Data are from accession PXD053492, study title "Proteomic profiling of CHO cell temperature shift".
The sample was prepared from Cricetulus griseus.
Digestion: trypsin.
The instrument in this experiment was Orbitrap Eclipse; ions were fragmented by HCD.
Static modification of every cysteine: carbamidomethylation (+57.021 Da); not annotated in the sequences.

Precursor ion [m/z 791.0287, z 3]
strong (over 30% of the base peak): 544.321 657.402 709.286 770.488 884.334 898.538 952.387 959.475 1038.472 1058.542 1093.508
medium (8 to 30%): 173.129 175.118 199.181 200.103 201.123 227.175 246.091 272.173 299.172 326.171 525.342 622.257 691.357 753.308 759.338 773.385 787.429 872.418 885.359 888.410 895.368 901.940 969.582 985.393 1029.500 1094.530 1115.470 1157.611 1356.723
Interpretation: HPQGDSMMTCEQAQLLANLAR (90%)
Modifications: only the fixed ones
Molecular formula: C96H159N31O33S3
Precursor mass error: -9.9 ppm
Intensity explained: 29%
Cleavages seen: 10 of 20
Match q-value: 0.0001
Source protein: Catechol O-methyltransferase domain-containing protein 1 (Comtd1, G3GWR3)
Order not shown by the fragments: H1-S6, C10-Q12, A17-A20
Fragment assignments:
657.40: y6
898.54: y8
544.32: y5
770.49: y7
884.33: b8
969.58: y9
622.26: b6
175.12: y1
985.39: b9
753.31: b7
299.17: internal LAN
Further peaks fit a co-eluting peptide: ILAQVVGDVDTSLPR/2 at m/z 791.94, with b2 227.18, y2 272.17, b5 525.34, y7 787.43, y9 959.48, y10 1058.54, y11 1157.61